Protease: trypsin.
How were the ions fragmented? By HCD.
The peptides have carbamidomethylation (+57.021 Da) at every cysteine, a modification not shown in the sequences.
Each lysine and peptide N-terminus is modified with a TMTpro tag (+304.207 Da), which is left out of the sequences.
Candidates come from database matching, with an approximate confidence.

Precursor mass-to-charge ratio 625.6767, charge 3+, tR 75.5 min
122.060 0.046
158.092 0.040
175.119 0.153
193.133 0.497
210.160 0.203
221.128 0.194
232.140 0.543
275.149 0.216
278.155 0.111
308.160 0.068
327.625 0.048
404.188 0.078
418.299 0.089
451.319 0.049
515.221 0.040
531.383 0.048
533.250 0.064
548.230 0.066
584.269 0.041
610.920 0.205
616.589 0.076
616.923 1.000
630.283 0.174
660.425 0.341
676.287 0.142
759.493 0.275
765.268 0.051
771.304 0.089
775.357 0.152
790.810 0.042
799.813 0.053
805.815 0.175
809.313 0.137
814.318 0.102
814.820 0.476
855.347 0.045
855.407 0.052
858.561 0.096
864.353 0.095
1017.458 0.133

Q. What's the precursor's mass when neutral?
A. 1874.008 Da [(m/z − 1.00728) × 3].

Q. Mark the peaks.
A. 175.119 is y1 +R, 548.230 is y4 +DEE, 676.287 is y5 +Q, 775.357 is y6 +V, 1017.458 is y8 +NQ, 418.299 is b1 +I, 531.383 is b2 +L, 660.425 is b3 +E, 759.493 is b4 +V, 858.561 is b5 +V, 158.092 is y1-NH3

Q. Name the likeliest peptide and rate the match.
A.
- ILEVVNQVQDEER (firm)

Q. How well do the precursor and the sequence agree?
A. The error is +0.7 ppm, given a calculated m/z of 625.6763.

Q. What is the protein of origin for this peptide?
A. Endonuclease domain-containing 1 protein (Endod1, Q8C522), residues 282 to 294.